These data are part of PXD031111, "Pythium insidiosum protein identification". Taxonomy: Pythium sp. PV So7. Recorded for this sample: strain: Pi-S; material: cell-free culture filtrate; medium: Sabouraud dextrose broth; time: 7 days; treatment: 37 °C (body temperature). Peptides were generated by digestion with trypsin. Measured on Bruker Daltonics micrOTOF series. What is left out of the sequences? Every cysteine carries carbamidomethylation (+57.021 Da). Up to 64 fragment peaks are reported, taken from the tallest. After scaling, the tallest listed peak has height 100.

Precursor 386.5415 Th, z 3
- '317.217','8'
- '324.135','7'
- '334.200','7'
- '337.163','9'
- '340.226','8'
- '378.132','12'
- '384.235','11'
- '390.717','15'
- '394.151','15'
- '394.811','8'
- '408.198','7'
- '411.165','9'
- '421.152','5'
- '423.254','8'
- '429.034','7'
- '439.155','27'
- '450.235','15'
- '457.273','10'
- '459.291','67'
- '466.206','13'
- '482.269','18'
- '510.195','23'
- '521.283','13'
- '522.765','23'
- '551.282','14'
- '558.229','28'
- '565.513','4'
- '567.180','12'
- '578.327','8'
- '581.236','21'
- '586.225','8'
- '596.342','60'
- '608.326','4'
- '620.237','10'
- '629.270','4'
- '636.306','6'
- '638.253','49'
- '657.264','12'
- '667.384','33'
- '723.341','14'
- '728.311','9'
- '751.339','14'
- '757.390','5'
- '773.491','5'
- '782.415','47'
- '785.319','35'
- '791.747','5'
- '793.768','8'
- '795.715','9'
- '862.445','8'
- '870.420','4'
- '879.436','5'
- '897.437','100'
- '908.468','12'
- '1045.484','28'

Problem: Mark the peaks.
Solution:
- y3 +GLK, 317.217
- y5 +AA, 459.291
- y6 +H, 596.342
- y7 +A, 667.384
- y7++, 334.200
- y8 +D, 782.415
- y9 +D, 897.437
- y10++ +F, 522.765
- y9-H2O, 879.436
- internal-HAAG, 337.163
- internal-DDAH, 439.155

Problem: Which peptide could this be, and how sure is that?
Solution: LFDDAHAAGLK (prob. 0.99)